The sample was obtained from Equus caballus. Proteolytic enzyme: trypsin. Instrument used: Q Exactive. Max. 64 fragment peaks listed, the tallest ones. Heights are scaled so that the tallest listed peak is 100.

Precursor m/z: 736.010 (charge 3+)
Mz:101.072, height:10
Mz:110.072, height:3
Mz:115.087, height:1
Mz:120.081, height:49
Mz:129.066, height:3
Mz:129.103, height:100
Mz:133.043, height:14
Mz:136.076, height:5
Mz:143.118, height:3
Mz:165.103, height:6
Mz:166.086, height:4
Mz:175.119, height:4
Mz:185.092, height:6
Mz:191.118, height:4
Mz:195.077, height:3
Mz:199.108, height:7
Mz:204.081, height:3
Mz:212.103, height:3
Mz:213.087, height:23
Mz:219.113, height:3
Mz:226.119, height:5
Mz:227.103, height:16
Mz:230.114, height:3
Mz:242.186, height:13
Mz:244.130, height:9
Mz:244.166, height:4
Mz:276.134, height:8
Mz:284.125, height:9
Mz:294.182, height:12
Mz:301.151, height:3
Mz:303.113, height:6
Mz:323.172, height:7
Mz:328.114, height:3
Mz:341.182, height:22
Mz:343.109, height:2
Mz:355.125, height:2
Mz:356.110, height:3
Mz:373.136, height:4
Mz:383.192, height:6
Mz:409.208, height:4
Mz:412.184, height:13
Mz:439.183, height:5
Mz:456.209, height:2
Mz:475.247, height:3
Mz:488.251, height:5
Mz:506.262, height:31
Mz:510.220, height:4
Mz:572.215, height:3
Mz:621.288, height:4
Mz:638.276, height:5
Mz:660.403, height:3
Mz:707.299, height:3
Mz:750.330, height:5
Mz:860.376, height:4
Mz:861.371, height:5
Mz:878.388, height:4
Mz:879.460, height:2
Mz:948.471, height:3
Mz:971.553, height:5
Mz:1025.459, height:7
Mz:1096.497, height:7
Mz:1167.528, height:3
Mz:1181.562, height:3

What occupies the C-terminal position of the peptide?
That is phenylalanine (F).

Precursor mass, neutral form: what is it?
From (m/z − 1.00728) × 3 we get 2205.008 Da.

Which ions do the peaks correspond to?
101.072: immonium Q, 120.081: immonium F, 133.043: immonium C(cam), 166.086: y1+, 242.186: b2+, 284.125: int(PDA), 294.182: y2+, 303.113: int(C(cam)AA), 328.114: int(DPD), 341.182: int(PDK), 355.125: int(QED-H2O), 373.136: int(QED), 409.208: y3+, 412.184: int(PDAQ), 439.183: int(PEPD), 456.209: int(DPDK), 488.251: y4-H2O+, 506.262: y4+, 510.220: int(PEPDA), 572.215: int(PDAQC(cam)), 621.288: y5+, 638.276: int(PEPDAQ), 750.330: y6+, 860.376: y7-H2O+, 861.371: y7-NH3+, 878.388: y7+, 879.460: b8+, 1025.459: y8+, 1096.497: y9+, 1167.528: y10+, 1181.562: b11+

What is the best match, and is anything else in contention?
LKPEPDAQC(cam)AAFQEDPDKF
Confidence: 99%